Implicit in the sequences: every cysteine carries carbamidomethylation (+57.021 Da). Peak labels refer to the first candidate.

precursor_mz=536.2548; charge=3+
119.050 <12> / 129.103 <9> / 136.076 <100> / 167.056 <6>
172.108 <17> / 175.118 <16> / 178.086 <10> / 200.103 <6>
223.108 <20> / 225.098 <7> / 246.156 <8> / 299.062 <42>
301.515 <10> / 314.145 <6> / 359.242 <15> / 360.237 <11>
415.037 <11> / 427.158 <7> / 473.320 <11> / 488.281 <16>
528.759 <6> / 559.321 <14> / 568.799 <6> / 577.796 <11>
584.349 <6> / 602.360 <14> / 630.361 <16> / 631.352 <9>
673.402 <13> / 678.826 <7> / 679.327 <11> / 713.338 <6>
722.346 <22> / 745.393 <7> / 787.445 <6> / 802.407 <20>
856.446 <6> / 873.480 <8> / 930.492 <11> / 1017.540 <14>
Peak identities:
y1 175.118
y2 246.156
y3 359.242
y4 488.281
y5 559.321
y6 630.361
y7 745.393
y8 802.407
y9 930.492
y10 1017.540
y11++ 577.796
y13++ 678.826
y14++ 722.346
y11-H2O++ 568.799
y14-H2O++ 713.338
a2 223.108
int. HS 225.098
int. SSDH 427.158
Y immonium 136.076
Top candidate: YSSDHSKGDAAELAR (almost certain)
Formula: C66H103N21O26
Calculated mass: 1605.7383 Da
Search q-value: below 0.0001

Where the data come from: Material from Streptomyces peucetius subsp. caesius was analysed. Enzyme: trypsin. Instrument: Q Exactive HF, HCD.